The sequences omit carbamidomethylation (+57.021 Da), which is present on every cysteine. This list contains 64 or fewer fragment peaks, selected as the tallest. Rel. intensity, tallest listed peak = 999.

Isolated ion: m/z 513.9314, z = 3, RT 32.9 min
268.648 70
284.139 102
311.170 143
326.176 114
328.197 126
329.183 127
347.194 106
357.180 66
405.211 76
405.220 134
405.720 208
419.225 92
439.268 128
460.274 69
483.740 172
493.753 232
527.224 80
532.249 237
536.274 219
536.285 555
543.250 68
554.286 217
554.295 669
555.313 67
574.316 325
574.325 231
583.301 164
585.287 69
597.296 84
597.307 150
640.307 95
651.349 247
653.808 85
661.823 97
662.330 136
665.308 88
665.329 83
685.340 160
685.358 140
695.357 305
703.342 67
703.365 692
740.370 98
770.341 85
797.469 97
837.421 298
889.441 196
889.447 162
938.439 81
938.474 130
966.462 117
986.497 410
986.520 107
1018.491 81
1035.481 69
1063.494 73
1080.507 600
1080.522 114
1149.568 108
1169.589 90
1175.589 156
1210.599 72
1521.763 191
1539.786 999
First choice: FVLGYSNANNEIAK, probability 55%
Measured neutral mass: 1538.772 Da
Peak identities: {"460.27": "y4", "574.32": "y5", "966.46": "b9", "1080.51": "b10", "1063.49": "b10-NH3", "938.47": "a9", "1539.79": "p"}

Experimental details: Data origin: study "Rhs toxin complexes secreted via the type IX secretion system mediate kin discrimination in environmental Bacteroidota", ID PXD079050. The sample analysed here came from Chryseobacterium nematophagum. Enzymatic digestion was performed using trypsin. MS instrument: timsTOF HT.